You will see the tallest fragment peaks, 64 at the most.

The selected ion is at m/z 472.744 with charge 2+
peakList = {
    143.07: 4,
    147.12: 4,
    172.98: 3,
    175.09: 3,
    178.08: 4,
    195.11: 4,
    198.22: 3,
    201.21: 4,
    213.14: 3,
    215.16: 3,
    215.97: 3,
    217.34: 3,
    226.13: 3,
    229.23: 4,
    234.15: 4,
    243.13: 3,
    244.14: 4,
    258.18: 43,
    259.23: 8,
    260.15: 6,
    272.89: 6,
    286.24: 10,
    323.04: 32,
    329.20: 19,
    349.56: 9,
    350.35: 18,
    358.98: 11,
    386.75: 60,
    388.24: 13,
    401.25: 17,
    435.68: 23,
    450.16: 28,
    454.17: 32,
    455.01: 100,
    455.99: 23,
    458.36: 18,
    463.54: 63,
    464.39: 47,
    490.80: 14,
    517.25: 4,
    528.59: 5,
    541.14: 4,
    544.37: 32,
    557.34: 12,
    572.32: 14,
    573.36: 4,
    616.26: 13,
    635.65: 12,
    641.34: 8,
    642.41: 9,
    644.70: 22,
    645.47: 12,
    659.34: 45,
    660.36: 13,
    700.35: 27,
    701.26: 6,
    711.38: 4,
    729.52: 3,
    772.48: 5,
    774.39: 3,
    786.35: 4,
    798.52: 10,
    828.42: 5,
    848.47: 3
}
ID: D[Carbamidomethyl]LDRPGSK [toss-up, 55%]; else [Carbamidomethyl]-DLDRPGSK [long shot, 35%]
These differ only in where the modification sits.
Protein: Large ribosomal subunit protein uL3 (RPL3, P14126); Residues: 59-66; Species: Saccharomyces cerevisiae; Precursor neutral mass: 943.473 Da
What each peak is (first sequence):
  463.54 prec-H2O++
  386.75 y7++
  659.34 y6
  258.18 a2
  544.37 y5
  401.25 b3
  660.36 y6 isotope
  388.24 y4
  557.34 b4
  798.52 b7
  286.24 b2
  642.41 y6-NH3
  641.34 y6-H2O
  772.48 y7
  234.15 y2
  711.38 b6
  147.12 y1

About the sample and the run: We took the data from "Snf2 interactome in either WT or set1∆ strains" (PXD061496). The sample derives from Saccharomyces cerevisiae. The proteins were cleaved with trypsin. The instrument was Orbitrap Fusion. Low-resolution MS/MS; allow 0.5 m/z on fragment masses.